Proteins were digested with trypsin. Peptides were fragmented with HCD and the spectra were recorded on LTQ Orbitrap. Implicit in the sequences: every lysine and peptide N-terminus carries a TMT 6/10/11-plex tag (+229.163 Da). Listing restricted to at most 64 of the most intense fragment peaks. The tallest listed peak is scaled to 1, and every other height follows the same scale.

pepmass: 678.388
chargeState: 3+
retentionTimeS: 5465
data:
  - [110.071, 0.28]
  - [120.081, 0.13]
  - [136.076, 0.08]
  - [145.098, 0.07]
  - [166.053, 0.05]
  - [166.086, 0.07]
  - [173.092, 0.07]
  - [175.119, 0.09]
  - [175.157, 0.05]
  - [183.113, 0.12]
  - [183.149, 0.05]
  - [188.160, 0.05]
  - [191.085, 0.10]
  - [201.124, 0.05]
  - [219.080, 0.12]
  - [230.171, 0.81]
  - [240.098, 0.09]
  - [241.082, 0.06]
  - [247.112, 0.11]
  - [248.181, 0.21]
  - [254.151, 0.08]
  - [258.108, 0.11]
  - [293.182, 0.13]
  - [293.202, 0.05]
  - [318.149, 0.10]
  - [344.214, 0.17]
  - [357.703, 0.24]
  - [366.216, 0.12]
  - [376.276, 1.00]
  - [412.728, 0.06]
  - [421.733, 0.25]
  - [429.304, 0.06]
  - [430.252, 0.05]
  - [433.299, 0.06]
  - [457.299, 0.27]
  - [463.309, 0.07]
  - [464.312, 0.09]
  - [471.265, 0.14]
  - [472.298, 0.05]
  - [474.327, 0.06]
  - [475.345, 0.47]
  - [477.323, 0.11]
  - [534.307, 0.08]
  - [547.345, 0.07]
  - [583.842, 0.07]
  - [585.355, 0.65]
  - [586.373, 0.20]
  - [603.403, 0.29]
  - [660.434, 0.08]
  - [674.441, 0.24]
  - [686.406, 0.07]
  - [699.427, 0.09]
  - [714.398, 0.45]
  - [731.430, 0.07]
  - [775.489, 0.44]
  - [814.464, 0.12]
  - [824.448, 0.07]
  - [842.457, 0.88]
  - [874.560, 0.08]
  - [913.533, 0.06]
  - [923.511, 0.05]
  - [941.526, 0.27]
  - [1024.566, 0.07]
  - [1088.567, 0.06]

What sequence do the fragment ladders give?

For precursor m/z 678.388 and charge 3+: neutral mass 2032.142 Da.

y ladder (C-terminus first), start = water + proton (19.018):
y1 376.276: +357.258 = K(+229.16)
y2 475.345: +99.069 = V
y3 603.403: +128.058 = Q
y4 674.441: +71.038 = A
y5 775.489: +101.048 = T
y6 874.560: +99.071 = V
Final y -> MH+: 1158.59 = an unresolved gap

From the N-terminus, the b series, with one proton (1.007) as its origin:
b1 344.214: +343.207 = N with the terminal +229.16
b2 457.299: +113.085 = L/I
b3 585.355: +128.056 = Q
b4 714.398: +129.043 = E
b5 842.457: +128.059 = Q
b6 941.526: +99.069 = V
b7 1088.567: +147.041 = M(+15.99)

Across the two ladders, b 1088.567 to the complement of y 874.560: 71.03 = A

We match the spectrum to NLQEQVM[Oxidation]AVTAQVK, calculated mass 2032.139 Da. The mass differences alone cannot distinguish L from I.

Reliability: confident
Identified fragments:
- 376.276: y1
- 475.345: y2
- 603.403: y3
- 674.441: y4
- 775.489: y5
- 874.560: y6
- 344.214: b1
- 457.299: b2
- 585.355: b3
- 714.398: b4
- 842.457: b5
- 941.526: b6
- 1088.567: b7
- 586.373: y3-NH3
- 824.448: b5-H2O
- 923.511: b6-H2O
- 1024.566: b7-CH4SO
- 429.304: a2
- 686.406: a4
- 814.464: a5
- 913.533: a6
- 145.098: internal TA-CO
- 173.092: internal TA
- 183.113: internal VT-H2O
- 191.085: internal M[Oxidation]A-CO
- 201.124: internal VT
- 219.080: internal M[Oxidation]A
- 240.098: internal QE-H2O
- 247.112: internal VM[Oxidation]
- 258.108: internal QE
- 318.149: internal VM[Oxidation]A
- 230.171: whole tag